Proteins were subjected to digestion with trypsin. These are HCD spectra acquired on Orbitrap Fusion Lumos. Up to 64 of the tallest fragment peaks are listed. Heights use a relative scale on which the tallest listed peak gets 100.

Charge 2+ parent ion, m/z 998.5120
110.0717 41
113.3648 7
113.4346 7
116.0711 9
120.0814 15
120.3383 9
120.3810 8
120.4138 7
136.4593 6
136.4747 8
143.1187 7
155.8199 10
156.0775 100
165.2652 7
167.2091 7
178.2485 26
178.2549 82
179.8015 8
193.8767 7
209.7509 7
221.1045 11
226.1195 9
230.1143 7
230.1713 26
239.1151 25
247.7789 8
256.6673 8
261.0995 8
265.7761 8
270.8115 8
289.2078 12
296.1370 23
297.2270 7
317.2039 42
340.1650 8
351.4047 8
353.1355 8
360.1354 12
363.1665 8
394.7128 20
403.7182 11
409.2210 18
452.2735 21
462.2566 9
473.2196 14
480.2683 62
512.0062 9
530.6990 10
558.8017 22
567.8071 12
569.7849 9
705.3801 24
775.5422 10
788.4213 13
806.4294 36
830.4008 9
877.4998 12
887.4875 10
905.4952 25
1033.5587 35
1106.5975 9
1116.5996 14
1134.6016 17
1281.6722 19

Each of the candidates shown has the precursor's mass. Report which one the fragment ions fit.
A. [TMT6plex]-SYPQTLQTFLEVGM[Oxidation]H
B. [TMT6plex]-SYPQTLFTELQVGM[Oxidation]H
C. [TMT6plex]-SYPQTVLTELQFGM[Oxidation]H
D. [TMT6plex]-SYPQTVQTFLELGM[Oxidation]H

Choice D ([TMT6plex]-SYPQTVQTFLELGM[Oxidation]H). For the b and y ions, the match counts are 6 for A, 6 for B, 7 for C and 11 for D.

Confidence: secure
Marked peaks: 156.0775 -> y1; 480.2683 -> b2; 317.2039 -> b1; 110.0717 -> H immonium; 806.4294 -> b5; 1033.5587 -> b7; 230.1713 -> intact tag; 905.4952 -> b6; 239.1151 -> y2-64; 705.3801 -> b4; 296.1370 -> y3-64; 452.2735 -> a2; 1281.6722 -> b9; 409.2210 -> y4-64; 1134.6016 -> b8; 120.0814 -> F immonium; 473.2196 -> y4; 1116.5996 -> b8-18; 788.4213 -> b5-18; 877.4998 -> a6; 360.1354 -> y3; 289.2078 -> a1; 887.4875 -> b6-18; 226.1195 -> int(PQ); 462.2566 -> b2-18; 230.1143 -> int(QT)